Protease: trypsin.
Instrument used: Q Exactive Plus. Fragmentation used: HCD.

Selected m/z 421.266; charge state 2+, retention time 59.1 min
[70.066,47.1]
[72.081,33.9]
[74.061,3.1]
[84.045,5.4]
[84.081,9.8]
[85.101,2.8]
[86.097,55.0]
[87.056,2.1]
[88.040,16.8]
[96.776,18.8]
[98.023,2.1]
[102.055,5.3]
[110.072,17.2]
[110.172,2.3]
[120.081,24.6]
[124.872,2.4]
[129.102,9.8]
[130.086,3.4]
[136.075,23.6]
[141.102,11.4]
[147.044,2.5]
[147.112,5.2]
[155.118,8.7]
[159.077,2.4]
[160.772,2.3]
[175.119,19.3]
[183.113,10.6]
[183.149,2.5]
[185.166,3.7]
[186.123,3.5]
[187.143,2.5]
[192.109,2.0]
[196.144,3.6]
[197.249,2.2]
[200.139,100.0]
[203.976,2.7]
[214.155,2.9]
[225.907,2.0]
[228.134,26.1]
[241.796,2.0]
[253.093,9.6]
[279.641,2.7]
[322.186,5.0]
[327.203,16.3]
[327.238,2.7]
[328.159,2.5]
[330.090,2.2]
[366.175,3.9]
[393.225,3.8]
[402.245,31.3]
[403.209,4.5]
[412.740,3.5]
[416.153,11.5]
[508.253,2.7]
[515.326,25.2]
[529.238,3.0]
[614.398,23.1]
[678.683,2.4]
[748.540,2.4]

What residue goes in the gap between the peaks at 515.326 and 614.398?
The difference is 99.072, which corresponds to valine (V), residue mass 99.068.

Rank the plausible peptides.
NIVLGVAR, probability 85%

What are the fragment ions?
72.081 imm(V), 86.097 imm(L/I), 87.056 a1, 175.119 y1, 200.139 a2, 228.134 b2, 327.203 b3, 402.245 y4, 515.326 y5, 614.398 y6
Apparently also in the isolation window: YDHLPEDAFR (3+), giving 322.186 y2, 393.225 y3, 416.153 b3, 508.253 y4, 529.238 b4